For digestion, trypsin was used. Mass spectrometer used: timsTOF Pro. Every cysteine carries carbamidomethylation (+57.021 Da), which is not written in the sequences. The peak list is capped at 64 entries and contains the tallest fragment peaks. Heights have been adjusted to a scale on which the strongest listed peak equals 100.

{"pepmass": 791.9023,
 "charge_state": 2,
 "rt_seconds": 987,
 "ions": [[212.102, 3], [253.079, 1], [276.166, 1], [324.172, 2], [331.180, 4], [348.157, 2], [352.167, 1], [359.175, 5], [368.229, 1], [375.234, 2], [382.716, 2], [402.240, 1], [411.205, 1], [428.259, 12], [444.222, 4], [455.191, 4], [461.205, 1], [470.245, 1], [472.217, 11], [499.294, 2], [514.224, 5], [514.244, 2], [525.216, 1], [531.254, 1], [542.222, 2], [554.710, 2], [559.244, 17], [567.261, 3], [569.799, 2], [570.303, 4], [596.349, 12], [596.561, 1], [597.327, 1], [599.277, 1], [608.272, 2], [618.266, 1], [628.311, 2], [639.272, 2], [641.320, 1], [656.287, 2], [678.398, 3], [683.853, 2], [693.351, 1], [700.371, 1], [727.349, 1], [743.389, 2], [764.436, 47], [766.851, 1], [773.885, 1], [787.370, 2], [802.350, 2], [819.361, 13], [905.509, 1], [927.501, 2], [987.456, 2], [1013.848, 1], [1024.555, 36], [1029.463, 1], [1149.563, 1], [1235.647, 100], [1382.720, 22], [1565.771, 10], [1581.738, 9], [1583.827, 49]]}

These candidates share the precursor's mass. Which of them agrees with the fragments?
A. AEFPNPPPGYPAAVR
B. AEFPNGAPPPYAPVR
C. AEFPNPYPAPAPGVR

The peptide is AEFPNPYPAPAPGVR (C). Counting the matched b and y ions gives 7 for A, 6 for B and 13 for C.

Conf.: 0.99
Fragment annotation: {"1235.647": "y(12)", "764.436": "y(8)", "1024.555": "y(10)", "1382.720": "y(13)", "559.244": "b(5)", "819.361": "b(7)", "596.349": "y(6)", "428.259": "y(4)", "472.217": "int(PNPY)", "212.102": "int(PN)", "987.456": "b(9)", "382.716": "y(8)^2", "569.799": "y(11)^2", "499.294": "y(5)", "542.222": "b(5)-17", "348.157": "b(3)", "802.350": "b(7)-17", "927.501": "y(9)", "656.287": "b(6)", "639.272": "b(6)-17", "531.254": "a(5)"}